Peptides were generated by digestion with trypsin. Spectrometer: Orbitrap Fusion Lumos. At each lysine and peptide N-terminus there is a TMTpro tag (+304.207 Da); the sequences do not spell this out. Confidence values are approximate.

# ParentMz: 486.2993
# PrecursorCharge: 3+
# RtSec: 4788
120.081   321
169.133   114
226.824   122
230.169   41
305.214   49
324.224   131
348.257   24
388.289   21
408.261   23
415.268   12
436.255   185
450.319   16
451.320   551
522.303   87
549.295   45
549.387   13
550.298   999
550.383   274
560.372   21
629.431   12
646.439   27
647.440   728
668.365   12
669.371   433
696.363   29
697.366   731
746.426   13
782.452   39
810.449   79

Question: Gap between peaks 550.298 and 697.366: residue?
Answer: Difference 147.068, in line with phenylalanine (F) (residue mass 147.068).

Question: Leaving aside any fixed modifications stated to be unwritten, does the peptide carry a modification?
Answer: No, nothing to report.

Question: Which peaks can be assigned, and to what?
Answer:
y1+ 451.320
y2+ 550.383
y3+ 647.440
y3++ 324.224
b1+ 436.255
b2+ 550.298
b3+ 697.366
b4+ 810.449
y3-H2O+ 629.431
a1+ 408.261
a2+ 522.303
a3+ 669.371
a4+ 782.452
imm. F 120.081
whole tag 305.214

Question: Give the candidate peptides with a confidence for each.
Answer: MNFLPVK
Posterior probability: 99%

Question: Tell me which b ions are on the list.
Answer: b1, b2, b3 and b4.

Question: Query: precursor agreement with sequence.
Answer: The calculated m/z comes out at 486.2996, for an error of -0.6 ppm.

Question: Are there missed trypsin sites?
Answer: The peptide contains none.

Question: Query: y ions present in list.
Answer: y1, y2 and y3.